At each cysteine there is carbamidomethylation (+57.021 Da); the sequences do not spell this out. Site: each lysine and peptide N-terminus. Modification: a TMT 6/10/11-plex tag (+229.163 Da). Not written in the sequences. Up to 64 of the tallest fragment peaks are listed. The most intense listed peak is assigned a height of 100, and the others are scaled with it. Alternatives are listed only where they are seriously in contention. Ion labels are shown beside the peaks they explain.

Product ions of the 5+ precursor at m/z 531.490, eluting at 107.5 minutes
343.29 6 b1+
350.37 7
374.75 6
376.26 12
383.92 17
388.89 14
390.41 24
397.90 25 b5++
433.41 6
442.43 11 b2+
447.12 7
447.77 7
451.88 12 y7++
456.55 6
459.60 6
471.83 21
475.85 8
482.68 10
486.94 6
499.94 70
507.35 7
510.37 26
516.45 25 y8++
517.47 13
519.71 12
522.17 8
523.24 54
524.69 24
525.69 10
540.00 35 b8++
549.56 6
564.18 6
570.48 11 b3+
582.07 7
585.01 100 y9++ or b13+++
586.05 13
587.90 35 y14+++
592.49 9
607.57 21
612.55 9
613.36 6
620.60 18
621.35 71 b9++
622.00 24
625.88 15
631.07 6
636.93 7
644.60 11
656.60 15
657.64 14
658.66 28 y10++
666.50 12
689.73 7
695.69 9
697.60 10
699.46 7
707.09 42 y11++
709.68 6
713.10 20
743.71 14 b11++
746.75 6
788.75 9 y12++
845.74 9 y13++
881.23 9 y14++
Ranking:
1) LVQSHVANYPFHERPPTYLR 99%
Mods: only the fixed ones; Cleavages seen: 12 of 19; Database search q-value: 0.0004; From protein: Lipase maturation factor 2 (Lmf2, Q8C3X8); Location: 538-557

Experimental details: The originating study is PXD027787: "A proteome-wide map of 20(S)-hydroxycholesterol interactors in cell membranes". The material is from Mus musculus. Sample conditions: strain: NIH3T3; material: cell lysate; extract: biotinylated 20(S)-hydroxycholesterol probe pulldown; method: TMT10plex labelling, real-time search. enzyme=trypsin. Fragmentation was done with CID. Fragment masses are of low resolution, good to about 0.5 m/z.